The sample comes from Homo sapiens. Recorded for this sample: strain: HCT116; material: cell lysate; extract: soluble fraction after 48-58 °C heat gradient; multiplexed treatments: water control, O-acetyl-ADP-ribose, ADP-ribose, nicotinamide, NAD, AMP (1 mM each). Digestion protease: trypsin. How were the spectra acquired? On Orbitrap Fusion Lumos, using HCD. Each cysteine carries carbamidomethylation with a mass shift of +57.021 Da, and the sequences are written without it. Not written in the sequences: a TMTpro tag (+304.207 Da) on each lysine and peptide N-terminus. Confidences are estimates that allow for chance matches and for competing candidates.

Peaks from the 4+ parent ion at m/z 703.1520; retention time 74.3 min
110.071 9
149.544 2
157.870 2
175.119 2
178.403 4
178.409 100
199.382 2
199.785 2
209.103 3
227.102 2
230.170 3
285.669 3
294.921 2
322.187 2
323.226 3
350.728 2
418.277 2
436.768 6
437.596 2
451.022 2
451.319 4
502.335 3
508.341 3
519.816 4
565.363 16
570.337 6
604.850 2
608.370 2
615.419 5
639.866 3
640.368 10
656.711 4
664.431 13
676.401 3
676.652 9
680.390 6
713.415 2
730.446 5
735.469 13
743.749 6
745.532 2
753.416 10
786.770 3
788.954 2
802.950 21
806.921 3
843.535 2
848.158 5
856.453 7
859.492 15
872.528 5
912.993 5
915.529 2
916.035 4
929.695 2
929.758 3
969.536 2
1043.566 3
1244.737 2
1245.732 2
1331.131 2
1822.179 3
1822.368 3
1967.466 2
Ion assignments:
Imm-H: 110.07
int. LHA: 322.19
y6++: 436.77
y1+: 451.32
y2+: 508.34
b3++: 519.82
y3+: 565.36
b4++: 570.34
y4+: 664.43
y5+: 735.47
b8++: 806.92
b9++: 856.45
y6+: 872.53
b10++: 912.99
b11++: 969.54
Rank 1: KWDTCAP(ox)EVILHAVGGK
Chance of being right: 70%
Neutral mass: 2808.579 Da